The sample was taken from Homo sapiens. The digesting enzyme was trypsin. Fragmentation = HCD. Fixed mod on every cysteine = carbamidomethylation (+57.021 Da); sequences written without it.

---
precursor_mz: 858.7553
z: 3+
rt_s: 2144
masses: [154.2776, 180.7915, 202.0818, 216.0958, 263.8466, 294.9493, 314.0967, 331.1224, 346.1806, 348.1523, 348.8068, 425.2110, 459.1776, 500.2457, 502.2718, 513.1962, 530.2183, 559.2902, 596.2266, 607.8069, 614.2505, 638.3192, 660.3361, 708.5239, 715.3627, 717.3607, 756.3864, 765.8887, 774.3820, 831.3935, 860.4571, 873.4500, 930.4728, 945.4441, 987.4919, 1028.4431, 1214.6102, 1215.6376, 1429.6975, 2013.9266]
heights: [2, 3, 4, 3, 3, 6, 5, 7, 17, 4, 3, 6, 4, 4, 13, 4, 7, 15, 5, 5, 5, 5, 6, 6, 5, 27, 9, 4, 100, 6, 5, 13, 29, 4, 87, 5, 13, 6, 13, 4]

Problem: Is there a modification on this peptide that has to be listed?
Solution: The answer is no.

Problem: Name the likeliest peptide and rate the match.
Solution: SNEQATSLNTVGGTGGIGGVGGTGGVGNR
Posterior probability: 99%

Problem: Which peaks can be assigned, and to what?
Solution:
202.0818	b2
216.0958	internal-NT
314.0967	b3-NH3
331.1224	b3
346.1806	y3
459.1776	b4
502.2718	y5
513.1962	b5-NH3
530.2183	b5
559.2902	y6
607.8069	y15++
614.2505	b6-NH3
660.3361	y7
715.3627	y18++
717.3607	y8
756.3864	y9-H2O
774.3820	y9
831.3935	b8
873.4500	y10
930.4728	y11
945.4441	b9
987.4919	y12
1214.6102	y15
1429.6975	y18

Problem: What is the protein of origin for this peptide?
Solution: Multimerin-1 (MMRN1, Q13201), residues 149 to 177.

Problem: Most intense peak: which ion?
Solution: The ion y9 accounts for m/z 774.3820: the last 9 residues (GGTGGVGNR), charge 1+.

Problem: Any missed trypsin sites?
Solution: No site was missed.

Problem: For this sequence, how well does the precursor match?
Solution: From the calculated m/z, 858.7549, an error of +0.4 ppm follows.